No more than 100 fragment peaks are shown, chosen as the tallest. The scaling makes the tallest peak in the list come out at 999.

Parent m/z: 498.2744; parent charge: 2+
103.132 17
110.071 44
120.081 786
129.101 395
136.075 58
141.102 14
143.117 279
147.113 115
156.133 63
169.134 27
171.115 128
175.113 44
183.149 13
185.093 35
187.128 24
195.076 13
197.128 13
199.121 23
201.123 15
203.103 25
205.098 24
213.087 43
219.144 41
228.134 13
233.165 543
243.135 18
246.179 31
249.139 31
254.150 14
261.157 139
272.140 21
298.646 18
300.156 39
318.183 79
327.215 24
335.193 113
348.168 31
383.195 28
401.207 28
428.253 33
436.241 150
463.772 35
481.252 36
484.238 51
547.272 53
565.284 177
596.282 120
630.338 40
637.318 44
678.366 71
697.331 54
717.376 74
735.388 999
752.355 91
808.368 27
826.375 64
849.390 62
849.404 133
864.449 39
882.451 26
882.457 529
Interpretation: IFGIETTSK
Certainty: 99%
Chemical formula: C45H74N10O15; Theoretical neutral mass: 994.5335 Da; Precursor error: +0.7 ppm; Backbone bonds with an ion: 7 of 8; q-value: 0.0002; Neutral mass: 994.534 Da; Residues whose order the peaks leave open: T7-S8
Ion assignments: 120.081 Imm-F, 129.101 y1-H2O, 147.113 y1, 185.093 internal TT-H2O, 203.103 internal TT, 205.098 internal FG, 233.165 a2, 243.135 internal IE, 261.157 b2, 300.156 internal GIE, 318.183 b3, 335.193 y3, 436.241 y4, 547.272 y5-H2O, 565.284 y5, 678.366 y6, 717.376 y7-H2O, 735.388 y7, 864.449 y8-H2O, 882.457 y8

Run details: Proteolytic enzyme: trypsin.